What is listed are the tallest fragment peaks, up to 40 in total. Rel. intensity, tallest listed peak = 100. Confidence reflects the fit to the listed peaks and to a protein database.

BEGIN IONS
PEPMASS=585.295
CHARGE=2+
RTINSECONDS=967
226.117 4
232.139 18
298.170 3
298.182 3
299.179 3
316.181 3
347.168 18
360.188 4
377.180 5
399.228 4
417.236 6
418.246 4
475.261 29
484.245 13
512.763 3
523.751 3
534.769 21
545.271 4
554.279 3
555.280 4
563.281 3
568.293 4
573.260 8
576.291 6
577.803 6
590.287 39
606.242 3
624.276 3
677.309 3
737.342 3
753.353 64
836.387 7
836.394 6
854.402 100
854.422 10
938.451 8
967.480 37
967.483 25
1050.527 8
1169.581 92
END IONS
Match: TTLTYDKDGR [confident]
Calculated monoisotopic mass: 1168.5724 Da
Explained intensity: 81%
Protein's organism: Caulobacter vibrioides
Neutral mass: 1168.575 Da
Order taken from the database: G9-R10
Ions assigned: y(7) at 854.402, prec at 1169.581, y(6) at 753.353, y(5) at 590.287, y(4) at 475.261, y(8) at 967.483, y(9)^2 at 534.769, y(2) at 232.139, y(3) at 347.168, y(8)^2 at 484.245, b(8) at 938.451, y(9)-18 at 1050.527, y(5)-17 at 573.260, y(7)-18 at 836.387, prec-18^2 at 576.291, b(4) at 417.236, y(6)^2 at 377.180, b(4)-18 at 399.228, b(6)-18 at 677.309

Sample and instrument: The sample material stems from Caulobacter vibrioides NA1000. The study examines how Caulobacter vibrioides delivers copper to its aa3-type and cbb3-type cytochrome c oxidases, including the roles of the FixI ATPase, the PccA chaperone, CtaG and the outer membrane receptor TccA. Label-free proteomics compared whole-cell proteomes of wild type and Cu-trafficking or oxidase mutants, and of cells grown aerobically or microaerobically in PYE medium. Conditions of this sample: strain: NA1000; material: whole cells. The peptides result from digestion with trypsin. These spectra were measured on timsTOF Pro.